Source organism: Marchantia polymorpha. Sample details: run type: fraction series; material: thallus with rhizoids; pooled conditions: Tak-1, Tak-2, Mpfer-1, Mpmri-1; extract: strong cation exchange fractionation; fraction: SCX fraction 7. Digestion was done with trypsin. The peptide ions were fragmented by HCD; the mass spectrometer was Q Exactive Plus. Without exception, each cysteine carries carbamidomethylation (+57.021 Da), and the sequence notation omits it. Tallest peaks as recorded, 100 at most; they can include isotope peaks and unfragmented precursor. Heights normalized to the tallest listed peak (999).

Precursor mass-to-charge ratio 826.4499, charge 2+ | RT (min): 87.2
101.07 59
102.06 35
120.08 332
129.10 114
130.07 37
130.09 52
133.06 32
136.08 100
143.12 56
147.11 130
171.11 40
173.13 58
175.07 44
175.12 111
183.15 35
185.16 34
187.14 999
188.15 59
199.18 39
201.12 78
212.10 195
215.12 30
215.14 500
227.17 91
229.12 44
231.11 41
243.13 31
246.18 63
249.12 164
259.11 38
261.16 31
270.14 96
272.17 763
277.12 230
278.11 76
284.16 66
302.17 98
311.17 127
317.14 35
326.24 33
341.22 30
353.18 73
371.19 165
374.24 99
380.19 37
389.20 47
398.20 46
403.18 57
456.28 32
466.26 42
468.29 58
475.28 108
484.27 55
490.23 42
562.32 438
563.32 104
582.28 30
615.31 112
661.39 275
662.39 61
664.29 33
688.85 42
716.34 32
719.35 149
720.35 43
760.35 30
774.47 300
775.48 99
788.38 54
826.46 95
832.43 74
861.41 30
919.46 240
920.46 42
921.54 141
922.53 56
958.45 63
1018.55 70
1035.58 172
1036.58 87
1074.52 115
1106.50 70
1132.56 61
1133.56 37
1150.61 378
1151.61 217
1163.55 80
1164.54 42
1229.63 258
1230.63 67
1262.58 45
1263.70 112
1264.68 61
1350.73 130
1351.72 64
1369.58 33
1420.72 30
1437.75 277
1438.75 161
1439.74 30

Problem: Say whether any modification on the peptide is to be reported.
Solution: No modifications to list.

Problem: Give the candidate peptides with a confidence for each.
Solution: {"TLSSLDNFLVSTGAVK": "very high"}

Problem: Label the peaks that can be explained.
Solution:
120.08,immonium F
129.10,y1-H2O
130.09,y1-NH3
143.12,int(AV-CO)
147.11,y1
171.11,int(AV)
173.13,int(LS-CO)
175.07,int(SS)
187.14,a2
188.15,a2 M+1
201.12,int(LS)
215.14,b2
229.12,int(LD)
246.18,y2
261.16,int(FL)
284.16,b3-H2O
302.17,b3
317.14,int(STGA)
371.19,b4-H2O
374.24,y4
389.20,b4
403.18,int(SSLD)
475.28,y5
484.27,b5-H2O
490.23,int(LDNF)
562.32,y6
563.32,y6 M+1
661.39,y7
662.39,y7 M+1
774.47,y8
775.48,y8 M+1
921.54,y9
1018.55,y10-NH3
1035.58,y10
1036.58,y10 M+1
1150.61,y11
1151.61,y11 M+1
1263.70,y12
1350.73,y13
1351.72,y13 M+1
1420.72,y14-NH3
1437.75,y14
1438.75,y14 M+1
1439.74,y14 M+2
Probable co-eluting peptide: EFFPNVSIGFQDPR (2+), giving y1 175.12, y2 272.17, b2 277.12, y6 719.35, y7 832.43, y8 919.46, y11 1229.63